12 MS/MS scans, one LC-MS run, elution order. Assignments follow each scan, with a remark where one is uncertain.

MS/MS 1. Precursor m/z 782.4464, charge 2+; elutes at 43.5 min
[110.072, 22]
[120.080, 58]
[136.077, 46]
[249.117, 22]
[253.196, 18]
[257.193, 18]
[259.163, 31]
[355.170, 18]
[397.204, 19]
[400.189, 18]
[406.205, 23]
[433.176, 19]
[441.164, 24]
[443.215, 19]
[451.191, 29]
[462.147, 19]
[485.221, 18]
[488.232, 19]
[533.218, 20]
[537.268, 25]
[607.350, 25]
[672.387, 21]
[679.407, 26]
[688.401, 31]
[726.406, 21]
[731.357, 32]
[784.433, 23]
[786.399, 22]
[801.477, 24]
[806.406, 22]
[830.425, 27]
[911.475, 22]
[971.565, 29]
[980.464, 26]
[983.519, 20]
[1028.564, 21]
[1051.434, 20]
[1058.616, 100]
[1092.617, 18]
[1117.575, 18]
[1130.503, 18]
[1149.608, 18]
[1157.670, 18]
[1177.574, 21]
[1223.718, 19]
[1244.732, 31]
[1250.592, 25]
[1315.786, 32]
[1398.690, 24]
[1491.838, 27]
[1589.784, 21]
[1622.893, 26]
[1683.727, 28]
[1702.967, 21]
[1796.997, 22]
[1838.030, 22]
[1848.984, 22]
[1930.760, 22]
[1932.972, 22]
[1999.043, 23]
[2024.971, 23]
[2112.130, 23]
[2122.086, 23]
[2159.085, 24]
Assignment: FTASVGSLLLTAIDR 90%
Elemental formula: C70H118N18O22; Precursor error: +7.3 ppm; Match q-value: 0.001; Protein match: Cannabinoid receptor 2 (CNR2, P34972); Measured neutral mass: 1562.878 Da; Residues whose order the peaks leave open: F1-T2, G6-L8, L10-R15
Labelled peaks: immonium F (120.080), b2+ (249.117), b5-H2O+ (488.232), y6+ (688.401), y7-NH3+ (784.433), y7+ (801.477), b10-H2O+ (971.565), y10+ (1058.616), y11+ (1157.670), y12+ (1244.732), y13+ (1315.786)

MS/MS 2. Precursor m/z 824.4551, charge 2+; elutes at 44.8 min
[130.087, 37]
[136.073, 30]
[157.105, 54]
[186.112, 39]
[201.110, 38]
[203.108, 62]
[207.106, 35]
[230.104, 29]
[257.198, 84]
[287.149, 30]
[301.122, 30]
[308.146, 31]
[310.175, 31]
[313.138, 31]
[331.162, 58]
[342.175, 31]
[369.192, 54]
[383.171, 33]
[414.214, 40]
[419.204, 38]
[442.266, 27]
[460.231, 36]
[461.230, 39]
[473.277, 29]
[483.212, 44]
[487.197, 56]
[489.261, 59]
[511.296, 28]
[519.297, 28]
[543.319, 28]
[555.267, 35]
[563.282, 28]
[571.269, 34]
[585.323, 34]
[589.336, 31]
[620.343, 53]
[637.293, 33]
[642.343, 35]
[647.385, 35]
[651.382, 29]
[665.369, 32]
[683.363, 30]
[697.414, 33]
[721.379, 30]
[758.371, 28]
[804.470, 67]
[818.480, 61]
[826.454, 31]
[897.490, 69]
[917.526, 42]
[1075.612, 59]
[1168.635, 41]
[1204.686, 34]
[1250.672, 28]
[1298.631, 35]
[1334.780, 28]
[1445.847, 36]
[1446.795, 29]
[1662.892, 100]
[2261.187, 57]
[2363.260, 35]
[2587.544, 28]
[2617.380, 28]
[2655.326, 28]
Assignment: TTGALESAIAIATGKML 90%
Elemental formula: C71H126N18O24S; Precursor error: +2.6 ppm; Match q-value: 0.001; Protein match: Pro-cathepsin H (CTSH, P09668); Measured neutral mass: 1646.896 Da; Residues whose order the peaks leave open: G3-A4, S7-A8, A10-I11, A12-L17
Labelled peaks: b2+ (203.108), b4+ (331.162), b6-H2O+ (555.267), y6+ (620.343), y8+ (804.470), b9-H2O+ (826.454), b10-H2O+ (897.490), y9+ (917.526), y11+ (1075.612), y12+ (1204.686), y15+ (1445.847)

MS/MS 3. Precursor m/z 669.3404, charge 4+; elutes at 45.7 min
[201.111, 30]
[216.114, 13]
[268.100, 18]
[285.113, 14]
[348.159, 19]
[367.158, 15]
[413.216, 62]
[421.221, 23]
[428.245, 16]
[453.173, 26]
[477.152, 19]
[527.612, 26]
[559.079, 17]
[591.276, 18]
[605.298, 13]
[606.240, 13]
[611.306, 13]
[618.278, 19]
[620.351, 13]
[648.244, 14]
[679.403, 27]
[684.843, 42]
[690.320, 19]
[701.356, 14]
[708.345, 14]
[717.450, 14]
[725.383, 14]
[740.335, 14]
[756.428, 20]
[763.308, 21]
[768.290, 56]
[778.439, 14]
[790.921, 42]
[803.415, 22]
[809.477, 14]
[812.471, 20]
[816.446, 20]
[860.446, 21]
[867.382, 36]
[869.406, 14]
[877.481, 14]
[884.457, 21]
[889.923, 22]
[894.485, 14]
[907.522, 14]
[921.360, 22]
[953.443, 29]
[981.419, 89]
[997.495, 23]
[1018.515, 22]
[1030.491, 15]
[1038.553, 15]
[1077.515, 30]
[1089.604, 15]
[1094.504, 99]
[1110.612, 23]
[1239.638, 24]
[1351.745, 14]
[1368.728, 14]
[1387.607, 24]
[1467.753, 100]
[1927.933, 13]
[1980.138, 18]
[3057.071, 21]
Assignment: (+42.01)-MNVDHEVNLLVEEIHRLGSKNAD 99%
Elemental formula: C113H184N34O39S; Precursor error: +5.4 ppm; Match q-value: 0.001; Protein match: Costars family protein ABRACL (ABRACL, Q9P1F3); Measured neutral mass: 2673.332 Da; Residues whose order the peaks leave open: M1-H5, R16-L17, G18-D23
Labelled peaks: y14+++ (527.612), y6+ (591.276), y11-H2O++ (611.306), y12++ (684.843), y13-H2O++ (725.383), b6+ (768.290), y14++ (790.921), y8+ (860.446), b7+ (867.382), b8+ (981.419), y9+ (997.495), y18++ (1018.515), b9+ (1094.504), y10+ (1110.612), y11+ (1239.638), y12+ (1368.728), y13+ (1467.753)

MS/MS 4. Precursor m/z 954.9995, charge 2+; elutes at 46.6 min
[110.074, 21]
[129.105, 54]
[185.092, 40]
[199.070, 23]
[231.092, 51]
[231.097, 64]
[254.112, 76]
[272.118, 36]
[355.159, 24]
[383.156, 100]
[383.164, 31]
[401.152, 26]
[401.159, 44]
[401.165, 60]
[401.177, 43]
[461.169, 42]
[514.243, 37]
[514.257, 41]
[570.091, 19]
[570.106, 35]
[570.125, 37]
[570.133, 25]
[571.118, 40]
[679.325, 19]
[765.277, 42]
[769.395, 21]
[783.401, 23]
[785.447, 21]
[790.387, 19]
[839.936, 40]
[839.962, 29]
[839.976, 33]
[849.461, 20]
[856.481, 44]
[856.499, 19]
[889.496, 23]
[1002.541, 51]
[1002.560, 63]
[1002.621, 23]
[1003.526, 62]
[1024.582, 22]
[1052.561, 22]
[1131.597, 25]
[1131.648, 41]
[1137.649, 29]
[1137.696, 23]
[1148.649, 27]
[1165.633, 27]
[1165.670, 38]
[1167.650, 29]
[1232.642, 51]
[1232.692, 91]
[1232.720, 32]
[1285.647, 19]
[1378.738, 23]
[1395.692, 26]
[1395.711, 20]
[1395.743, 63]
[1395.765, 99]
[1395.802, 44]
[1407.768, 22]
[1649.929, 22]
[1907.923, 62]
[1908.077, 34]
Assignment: (+42.01)-AASELYTKFARVWIPD 99%
Elemental formula: C90H133N21O25; Precursor error: +3.3 ppm; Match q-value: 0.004; Protein match: Unconventional myosin-Va (MYO5A, Q9Y4I1); Measured neutral mass: 1907.984 Da; Residues whose order the peaks leave open: A1-A2, R11-W13, P15-D16
Labelled peaks: b2+ (185.092), y2+ (231.097), b3-H2O+ (254.112), b3+ (272.118), b4-H2O+ (383.156), b4+ (401.165), b5+ (514.257), b13++ (783.401), y6+ (785.447), b14++ (839.962), y7+ (856.481), y15-H2O++ (889.496), y8+ (1003.526), y9+ (1131.648), y10+ (1232.692), y11-NH3+ (1378.738), y11+ (1395.743)

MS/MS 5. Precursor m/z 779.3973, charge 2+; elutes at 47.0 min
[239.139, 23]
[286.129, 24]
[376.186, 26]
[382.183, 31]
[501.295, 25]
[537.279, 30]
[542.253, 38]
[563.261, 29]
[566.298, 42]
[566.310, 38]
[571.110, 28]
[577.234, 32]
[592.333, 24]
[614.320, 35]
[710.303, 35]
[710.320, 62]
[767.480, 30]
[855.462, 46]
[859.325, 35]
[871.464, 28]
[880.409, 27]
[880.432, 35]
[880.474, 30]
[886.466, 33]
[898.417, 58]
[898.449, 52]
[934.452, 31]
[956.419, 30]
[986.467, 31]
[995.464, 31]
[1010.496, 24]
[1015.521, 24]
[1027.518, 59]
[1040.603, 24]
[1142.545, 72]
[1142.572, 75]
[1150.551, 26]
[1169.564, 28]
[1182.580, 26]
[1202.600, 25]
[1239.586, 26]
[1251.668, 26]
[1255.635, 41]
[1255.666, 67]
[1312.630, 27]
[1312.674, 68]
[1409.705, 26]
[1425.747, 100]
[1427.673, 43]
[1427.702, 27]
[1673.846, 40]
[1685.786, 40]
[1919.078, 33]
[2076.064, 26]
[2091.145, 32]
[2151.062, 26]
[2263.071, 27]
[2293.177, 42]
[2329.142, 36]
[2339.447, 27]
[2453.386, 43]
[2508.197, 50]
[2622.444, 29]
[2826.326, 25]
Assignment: FPHLAFWQDLGNL 99%
Elemental formula: C76H104N18O18; Precursor error: +1.6 ppm; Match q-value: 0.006; Protein match: Cation-dependent mannose-6-phosphate receptor (M6PR, P20645); Measured neutral mass: 1556.780 Da; Residues whose order the peaks leave open: F1-H3, L4-A5, F6-Q8, G11-L13
Labelled peaks: b3+ (382.183), b9-NH3++ (563.261), b5+ (566.310), b8-NH3+ (1010.496), b8+ (1027.518), b9+ (1142.545), b10+ (1255.635)

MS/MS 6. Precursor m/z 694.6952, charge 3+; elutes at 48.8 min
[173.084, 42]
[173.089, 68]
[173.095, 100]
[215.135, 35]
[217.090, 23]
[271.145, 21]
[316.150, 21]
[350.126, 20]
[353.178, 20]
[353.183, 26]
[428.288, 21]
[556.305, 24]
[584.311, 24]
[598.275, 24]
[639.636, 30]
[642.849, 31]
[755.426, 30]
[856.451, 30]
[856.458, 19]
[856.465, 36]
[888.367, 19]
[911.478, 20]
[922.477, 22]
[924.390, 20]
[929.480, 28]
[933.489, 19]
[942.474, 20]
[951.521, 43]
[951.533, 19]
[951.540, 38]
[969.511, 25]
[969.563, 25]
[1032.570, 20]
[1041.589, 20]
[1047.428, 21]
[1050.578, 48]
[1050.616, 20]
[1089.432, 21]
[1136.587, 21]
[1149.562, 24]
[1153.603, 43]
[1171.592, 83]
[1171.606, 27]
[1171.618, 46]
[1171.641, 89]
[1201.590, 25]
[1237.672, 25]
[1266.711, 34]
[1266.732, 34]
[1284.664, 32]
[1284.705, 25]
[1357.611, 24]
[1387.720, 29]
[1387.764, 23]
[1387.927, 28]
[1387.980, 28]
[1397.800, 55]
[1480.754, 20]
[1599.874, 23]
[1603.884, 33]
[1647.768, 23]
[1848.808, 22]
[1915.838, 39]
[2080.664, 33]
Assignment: ELQANKATLVCLISDFYPG 90%
Elemental formula: C94H148N22O29S; Precursor error: +6.5 ppm; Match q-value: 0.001; Measured neutral mass: 2081.064 Da; Residues whose order the peaks leave open: E1-A7, V10-C11, F16-Y17, P18-G19
Labelled peaks: y2+ (173.095), a2+ (215.135), internal ISD (316.150), b3-H2O+ (353.183), y5+ (598.275), b12++ (642.849), b7+ (755.426), b8+ (856.451), y8+ (911.478), b9-H2O+ (951.521), b9+ (969.511), b10-H2O+ (1050.578), b11-H2O+ (1153.603), b11+ (1171.618), b12-H2O+ (1266.711), b12+ (1284.705), b13+ (1397.800), b15+ (1599.874)

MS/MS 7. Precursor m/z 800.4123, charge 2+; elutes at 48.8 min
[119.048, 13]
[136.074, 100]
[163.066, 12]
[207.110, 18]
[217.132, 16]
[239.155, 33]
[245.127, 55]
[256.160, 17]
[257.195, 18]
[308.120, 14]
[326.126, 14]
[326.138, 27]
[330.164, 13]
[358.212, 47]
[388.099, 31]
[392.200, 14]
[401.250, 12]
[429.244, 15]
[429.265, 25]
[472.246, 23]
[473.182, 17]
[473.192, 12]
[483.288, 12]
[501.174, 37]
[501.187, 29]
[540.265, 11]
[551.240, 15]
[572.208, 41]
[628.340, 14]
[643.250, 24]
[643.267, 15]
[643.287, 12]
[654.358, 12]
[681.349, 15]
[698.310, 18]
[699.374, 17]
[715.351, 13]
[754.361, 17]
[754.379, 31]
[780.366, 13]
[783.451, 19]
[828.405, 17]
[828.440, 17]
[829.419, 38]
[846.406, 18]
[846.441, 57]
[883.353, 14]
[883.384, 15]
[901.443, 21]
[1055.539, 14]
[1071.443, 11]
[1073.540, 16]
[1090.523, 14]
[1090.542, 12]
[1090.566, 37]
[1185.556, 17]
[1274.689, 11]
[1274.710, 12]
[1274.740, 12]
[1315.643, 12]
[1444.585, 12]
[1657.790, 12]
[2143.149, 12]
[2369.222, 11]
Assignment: LTLDNAAFPFLAYSG 90%
Elemental formula: C76H110N16O22; Precursor error: +7.5 ppm; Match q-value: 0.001; Protein match: Transferrin receptor protein 1 (TFRC, P02786); Measured neutral mass: 1598.810 Da; Residues whose order the peaks leave open: L1-A6, P9-F10, L11-A12, Y13-G15
Labelled peaks: immonium Y (136.074), y3+ (326.138), internal TLD (330.164), internal PFL (358.212), internal FPF (392.200), b5-NH3+ (540.265), b6+ (628.340), b7+ (699.374), y7+ (754.379), b8-H2O+ (828.440), b8-NH3+ (829.419), b8+ (846.441), y8+ (901.443), b10-NH3+ (1073.540), b10+ (1090.566), b12+ (1274.689)

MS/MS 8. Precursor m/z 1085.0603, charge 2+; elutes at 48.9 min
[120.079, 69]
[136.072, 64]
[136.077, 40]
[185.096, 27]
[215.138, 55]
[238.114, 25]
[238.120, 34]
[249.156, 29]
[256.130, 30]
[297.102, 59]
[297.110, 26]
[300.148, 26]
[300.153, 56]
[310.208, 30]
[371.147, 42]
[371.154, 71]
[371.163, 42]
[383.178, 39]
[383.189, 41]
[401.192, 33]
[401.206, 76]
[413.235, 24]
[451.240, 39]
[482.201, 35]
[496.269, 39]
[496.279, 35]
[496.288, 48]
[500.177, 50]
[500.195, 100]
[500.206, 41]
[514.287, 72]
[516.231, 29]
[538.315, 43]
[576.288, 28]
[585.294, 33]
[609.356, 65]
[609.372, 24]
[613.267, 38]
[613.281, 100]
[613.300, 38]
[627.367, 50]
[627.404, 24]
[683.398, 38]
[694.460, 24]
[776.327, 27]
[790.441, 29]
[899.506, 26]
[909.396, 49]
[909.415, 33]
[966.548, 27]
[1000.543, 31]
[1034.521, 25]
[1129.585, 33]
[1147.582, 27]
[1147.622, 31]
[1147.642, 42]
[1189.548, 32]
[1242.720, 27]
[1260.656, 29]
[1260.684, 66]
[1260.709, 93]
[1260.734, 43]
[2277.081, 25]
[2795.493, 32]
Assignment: FFKISYLTFLPSADEIYD 90%
Elemental formula: C106H149N19O30; Precursor error: +15.8 ppm; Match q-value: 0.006; Protein match: HLA class II histocompatibility antigen, DQ alpha 2 chain (HLA-DQA2, P01906); Measured neutral mass: 2168.106 Da; Residues whose order the peaks leave open: F1-L7, P11-I16, Y17-D18
Labelled peaks: immonium F (120.079), immonium Y (136.077), y2+ (297.110), b7+ (899.506), y8+ (909.396), b8+ (1000.543), b9+ (1147.622), b10+ (1260.709)

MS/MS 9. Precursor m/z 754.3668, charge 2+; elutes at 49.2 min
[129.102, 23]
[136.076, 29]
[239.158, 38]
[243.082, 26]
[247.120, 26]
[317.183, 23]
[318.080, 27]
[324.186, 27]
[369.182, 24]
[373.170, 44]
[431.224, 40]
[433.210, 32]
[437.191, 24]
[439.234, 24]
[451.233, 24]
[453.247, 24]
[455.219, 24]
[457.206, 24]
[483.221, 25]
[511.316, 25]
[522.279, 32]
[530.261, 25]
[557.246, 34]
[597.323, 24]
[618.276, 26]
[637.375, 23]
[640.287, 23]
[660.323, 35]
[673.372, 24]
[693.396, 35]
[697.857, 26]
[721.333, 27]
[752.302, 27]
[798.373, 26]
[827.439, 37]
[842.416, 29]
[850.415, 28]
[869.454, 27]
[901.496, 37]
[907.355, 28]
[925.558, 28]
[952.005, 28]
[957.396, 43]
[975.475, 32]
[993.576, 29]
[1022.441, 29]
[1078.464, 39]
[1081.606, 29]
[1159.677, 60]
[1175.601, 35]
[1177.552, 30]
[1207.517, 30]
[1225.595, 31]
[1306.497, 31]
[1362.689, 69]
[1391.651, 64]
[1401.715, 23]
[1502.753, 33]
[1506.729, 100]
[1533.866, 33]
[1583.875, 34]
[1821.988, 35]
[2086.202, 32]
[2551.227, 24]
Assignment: none found
Measured neutral mass: 1506.719 Da

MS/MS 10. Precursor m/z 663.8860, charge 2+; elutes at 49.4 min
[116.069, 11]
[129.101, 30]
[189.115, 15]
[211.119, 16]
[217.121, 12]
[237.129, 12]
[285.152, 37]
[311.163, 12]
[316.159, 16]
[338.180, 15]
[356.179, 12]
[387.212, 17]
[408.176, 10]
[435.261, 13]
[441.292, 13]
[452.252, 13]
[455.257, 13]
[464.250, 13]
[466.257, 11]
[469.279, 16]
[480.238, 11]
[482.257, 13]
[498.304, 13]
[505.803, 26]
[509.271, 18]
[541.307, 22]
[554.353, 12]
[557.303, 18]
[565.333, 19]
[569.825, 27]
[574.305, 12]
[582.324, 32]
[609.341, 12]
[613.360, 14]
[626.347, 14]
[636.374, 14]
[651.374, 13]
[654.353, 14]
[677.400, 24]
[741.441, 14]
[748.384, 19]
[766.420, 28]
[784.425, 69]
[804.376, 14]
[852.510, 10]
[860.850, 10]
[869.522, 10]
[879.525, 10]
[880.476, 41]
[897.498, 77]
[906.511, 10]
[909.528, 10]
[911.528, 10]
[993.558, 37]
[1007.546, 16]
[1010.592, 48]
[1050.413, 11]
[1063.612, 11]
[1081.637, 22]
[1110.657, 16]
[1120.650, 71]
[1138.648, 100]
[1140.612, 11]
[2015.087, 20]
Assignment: IGNLALSDLLAGVA 98%
Elemental formula: C59H103N15O19; Precursor error: +1.5 ppm; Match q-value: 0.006; Protein match: Sphingosine 1-phosphate receptor 1 (S1PR1, P21453); Measured neutral mass: 1325.757 Da; Residues whose order the peaks leave open: I1-N3, L4-A5, L6-D8, V13-A14
Labelled peaks: b3+ (285.152), b5-NH3+ (452.252), b5+ (469.279), b6-NH3+ (565.333), b7-H2O+ (651.374), b8-H2O+ (766.420), b8+ (784.425), a9+ (869.522), b9-NH3+ (880.476), b9+ (897.498), y10-H2O+ (911.528), b10-NH3+ (993.558), b10+ (1010.592), b11-H2O+ (1063.612), b11+ (1081.637), a12+ (1110.657), b12-H2O+ (1120.650), b12+ (1138.648)

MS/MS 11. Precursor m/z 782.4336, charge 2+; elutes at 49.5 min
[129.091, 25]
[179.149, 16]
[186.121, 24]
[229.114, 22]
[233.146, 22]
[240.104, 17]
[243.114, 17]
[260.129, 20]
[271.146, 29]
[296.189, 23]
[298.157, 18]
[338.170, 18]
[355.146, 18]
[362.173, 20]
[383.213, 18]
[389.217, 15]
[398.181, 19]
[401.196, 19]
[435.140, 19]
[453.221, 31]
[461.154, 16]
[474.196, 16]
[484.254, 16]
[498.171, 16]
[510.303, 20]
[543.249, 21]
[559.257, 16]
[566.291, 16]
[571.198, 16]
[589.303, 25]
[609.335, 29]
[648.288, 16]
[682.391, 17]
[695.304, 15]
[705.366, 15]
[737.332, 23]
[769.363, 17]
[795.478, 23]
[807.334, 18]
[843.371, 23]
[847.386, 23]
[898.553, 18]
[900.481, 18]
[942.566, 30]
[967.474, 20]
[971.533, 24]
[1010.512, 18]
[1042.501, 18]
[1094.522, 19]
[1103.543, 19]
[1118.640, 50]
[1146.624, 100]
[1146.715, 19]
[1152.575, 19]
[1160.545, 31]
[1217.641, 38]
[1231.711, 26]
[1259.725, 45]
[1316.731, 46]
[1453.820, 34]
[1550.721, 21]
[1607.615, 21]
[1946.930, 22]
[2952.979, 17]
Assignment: VPTIRDIFGFIGASA 90%
Elemental formula: C73H114N18O20; Precursor error: +4.5 ppm; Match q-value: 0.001; Protein match: Sodium-coupled neutral amino acid symporter 2 (SLC38A2, Q96QD8); Measured neutral mass: 1562.853 Da; Residues whose order the peaks leave open: V1-D6, G9-F10, A13-A15
Labelled peaks: b6+ (682.391), y8+ (769.363), b7+ (795.478), b8+ (942.566), a10+ (1118.640), b10+ (1146.624), a11+ (1231.711), b11+ (1259.725), b12+ (1316.731)

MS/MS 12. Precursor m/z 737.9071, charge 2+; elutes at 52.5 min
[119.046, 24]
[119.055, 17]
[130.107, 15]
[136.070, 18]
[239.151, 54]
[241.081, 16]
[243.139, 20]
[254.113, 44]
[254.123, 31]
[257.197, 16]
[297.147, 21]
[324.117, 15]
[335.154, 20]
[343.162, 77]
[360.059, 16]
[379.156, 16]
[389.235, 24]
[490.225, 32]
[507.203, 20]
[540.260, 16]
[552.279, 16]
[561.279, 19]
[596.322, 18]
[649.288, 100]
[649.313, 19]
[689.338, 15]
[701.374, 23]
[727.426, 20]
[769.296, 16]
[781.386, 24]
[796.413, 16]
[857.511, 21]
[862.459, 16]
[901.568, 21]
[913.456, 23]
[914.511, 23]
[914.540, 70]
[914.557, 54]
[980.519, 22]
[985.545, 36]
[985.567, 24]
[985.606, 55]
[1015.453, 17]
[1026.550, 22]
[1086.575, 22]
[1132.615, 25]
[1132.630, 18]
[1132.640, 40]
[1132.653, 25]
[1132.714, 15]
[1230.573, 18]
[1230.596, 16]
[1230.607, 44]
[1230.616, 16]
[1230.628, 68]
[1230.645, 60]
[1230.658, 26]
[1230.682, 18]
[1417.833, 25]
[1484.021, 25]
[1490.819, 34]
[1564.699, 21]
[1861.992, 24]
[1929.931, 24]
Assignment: (+42.01)-AASAFAGAVRAASGIL 90%
Elemental formula: C65H107N19O20; Precursor error: +3.8 ppm; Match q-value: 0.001; Protein match: Large ribosomal subunit protein bL35m (MRPL35, Q9NZE8); Measured neutral mass: 1473.800 Da; Residues whose order the peaks leave open: A1-A4, V9-A12, S13-G14
Labelled peaks: b3-H2O+ (254.113), b4+ (343.162), y4+ (389.235), b5+ (490.225), b6+ (561.279), b8+ (689.338), y9+ (857.511), y10+ (914.540), y11+ (985.567), b12+ (1086.575), y12+ (1132.653), b14+ (1230.628)

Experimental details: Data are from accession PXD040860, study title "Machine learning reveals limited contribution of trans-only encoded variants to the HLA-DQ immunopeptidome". Species sampled: Homo sapiens. HLA-DQ affinity purification with SPVL3 antibody from cell pellets, acid elution, offline C18 RP-HPLC fractionation at pH 2 (2-min fractions), with iRT peptides added; nanoLC C18 gradient, TripleTOF 5600, positive mode IDA with CID. Sample conditions: run type: fraction series; strain: IHW09013; material: HLA-homozygous B lymphoblastoid cells; medium: RPMI with 15% fetal bovine serum and sodium pyruvate; extract: HLA-DQ-bound peptides (SPVL3 antibody affinity eluate); fraction: RP-HPLC fraction 28. There was no protease digestion in this experiment. Instrument for these spectra: TripleTOF 5600.